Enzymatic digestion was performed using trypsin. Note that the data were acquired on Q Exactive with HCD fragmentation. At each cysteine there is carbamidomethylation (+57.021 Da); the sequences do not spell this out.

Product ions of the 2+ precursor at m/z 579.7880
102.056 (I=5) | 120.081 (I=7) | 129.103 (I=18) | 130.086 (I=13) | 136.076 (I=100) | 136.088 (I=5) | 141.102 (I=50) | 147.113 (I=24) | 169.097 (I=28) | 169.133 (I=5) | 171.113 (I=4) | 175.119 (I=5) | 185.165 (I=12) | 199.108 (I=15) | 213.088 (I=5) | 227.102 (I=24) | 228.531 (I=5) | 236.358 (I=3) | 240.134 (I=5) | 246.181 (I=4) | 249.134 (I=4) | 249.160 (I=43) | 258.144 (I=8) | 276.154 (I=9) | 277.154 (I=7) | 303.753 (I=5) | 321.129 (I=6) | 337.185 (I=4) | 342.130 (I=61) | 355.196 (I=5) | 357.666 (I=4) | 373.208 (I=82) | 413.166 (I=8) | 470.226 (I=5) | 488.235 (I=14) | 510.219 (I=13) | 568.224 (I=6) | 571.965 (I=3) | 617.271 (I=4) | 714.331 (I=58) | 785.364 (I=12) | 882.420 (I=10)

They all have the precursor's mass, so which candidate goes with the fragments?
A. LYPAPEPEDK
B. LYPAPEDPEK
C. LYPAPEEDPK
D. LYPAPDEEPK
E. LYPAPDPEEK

(B)
Match counts for b and y ions: 8 for A, 10 for B, 8 for C, 8 for D and 8 for E.

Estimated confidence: 99%
Identified fragments:
  102.056 E immonium
  129.103 y1-H2O
  130.086 y1-NH3
  136.076 Y immonium
  141.102 int PA-CO
  147.113 y1
  169.097 int PA
  199.108 int PE-CO
  213.088 int DP
  227.102 int PE
  249.160 a2
  258.144 y2-H2O
  276.154 y2
  277.154 b2
  342.130 int PED
  355.196 y3-H2O
  357.666 y6 2+
  373.208 y3
  413.166 int APED
  470.226 y4-H2O
  488.235 y4
  510.219 int PAPED
  568.224 int PEDPE
  617.271 y5
  714.331 y6
  785.364 y7
  882.420 y8